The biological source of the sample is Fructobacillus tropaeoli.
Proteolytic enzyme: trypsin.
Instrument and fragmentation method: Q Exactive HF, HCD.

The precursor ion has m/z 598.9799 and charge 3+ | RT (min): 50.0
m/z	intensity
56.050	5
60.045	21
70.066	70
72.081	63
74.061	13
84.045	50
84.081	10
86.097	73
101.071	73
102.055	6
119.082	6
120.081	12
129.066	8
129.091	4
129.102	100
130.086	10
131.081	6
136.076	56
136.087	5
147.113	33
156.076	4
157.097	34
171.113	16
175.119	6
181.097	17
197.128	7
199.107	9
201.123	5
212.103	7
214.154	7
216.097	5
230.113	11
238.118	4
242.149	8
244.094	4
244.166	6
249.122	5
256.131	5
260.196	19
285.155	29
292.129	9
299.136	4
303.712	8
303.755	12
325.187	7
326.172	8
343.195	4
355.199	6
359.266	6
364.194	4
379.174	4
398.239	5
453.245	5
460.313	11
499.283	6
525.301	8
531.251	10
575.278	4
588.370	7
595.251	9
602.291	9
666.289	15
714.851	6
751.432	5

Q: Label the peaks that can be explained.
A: {"y1": 147.113, "y1++": 74.061, "y2": 260.196, "y3": 359.266, "y4": 460.313, "y5": 588.370, "y6": 751.432, "b2": 157.097, "b3": 285.155, "b4": 398.239, "b5": 499.283, "y1-NH3": 130.086, "a2": 129.102, "internal AG": 129.066, "internal TV": 201.123, "internal TQ-H2O": 212.103, "internal QL-CO": 214.154, "internal QS": 216.097, "internal TQ": 230.113, "internal QL": 242.149, "internal AGD": 244.094, "internal YQ": 292.129, "internal QLT-H2O": 325.187, "internal QLT": 343.195, "immonium S": 60.045, "immonium V": 72.081, "immonium Q-NH3": 84.045, "immonium K-NH3": 84.081, "immonium L/I": 86.097, "immonium Q": 101.071, "immonium Y": 136.076}

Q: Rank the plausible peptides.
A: {"GVQLTQSSAGDYQTVIK": "99%"}
Apparently also in the isolation window: IPSAVGYQPTLASEM(ox)GR/3 at m/z 598.30, with y1 175.119, y3 379.174, b6 525.301, y5 595.251, y6 666.289